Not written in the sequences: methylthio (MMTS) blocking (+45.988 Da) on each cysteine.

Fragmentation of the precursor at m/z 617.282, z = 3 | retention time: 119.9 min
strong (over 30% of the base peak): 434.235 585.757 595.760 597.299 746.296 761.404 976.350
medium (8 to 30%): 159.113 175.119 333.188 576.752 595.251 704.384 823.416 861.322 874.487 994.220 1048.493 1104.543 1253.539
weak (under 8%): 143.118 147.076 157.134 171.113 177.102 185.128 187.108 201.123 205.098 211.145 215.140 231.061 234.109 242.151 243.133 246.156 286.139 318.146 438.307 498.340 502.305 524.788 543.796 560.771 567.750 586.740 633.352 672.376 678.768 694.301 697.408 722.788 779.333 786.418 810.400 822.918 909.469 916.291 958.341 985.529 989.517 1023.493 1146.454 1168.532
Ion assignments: 175.119 -> y1 +R; 246.156 -> y2 +A; 333.188 -> y3 +S; 434.235 -> y4 +T; 597.299 -> y5 +Y; 746.296 -> y6 +C; 861.322 -> y7 +D; 976.350 -> y8 +D; 1146.454 -> y10 +GI; 502.305 -> b4; 633.352 -> b5 +M; 704.384 -> b6 +A; 761.404 -> b7 +G; 874.487 -> b8 +I; 989.517 -> b9 +D; 1104.543 -> b10 +D; 1253.539 -> b11 +C; 958.341 -> y8-18; 438.307 -> b4-64; 697.408 -> b7-64; 143.118 -> GI-28 internal; 171.113 -> GI internal; 231.061 -> DD internal; 242.151 -> AGI internal; 286.139 -> GID internal
Putative peptide: KLLM[+15.9949]MAGIDDCYTSAR - probable, 90%; or KLLMM[+15.9949]AGIDDCYTSAR - unlikely, 5%
Elemental formula: C76H128N20O25S4
Bonds covered: 12 of 15
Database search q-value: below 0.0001
Precursor neutral mass: 1848.824 Da
Stretches of unproven order: K1-M4

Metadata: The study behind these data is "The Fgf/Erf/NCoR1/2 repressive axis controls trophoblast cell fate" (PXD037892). Source organism: Mus musculus. Sample conditions: strain: TSGFP trophoblast stem cell line; material: trophoblast stem cells; genotype: Tbl1x-3xFlag overexpression; treatment: PD0325901; dose: 3 µM; extract: anti-FLAG co-immunoprecipitation of nuclear extract, on-bead digest; method: Orbitrap Fusion Lumos. Digest: trypsin. Frag. method: HCD.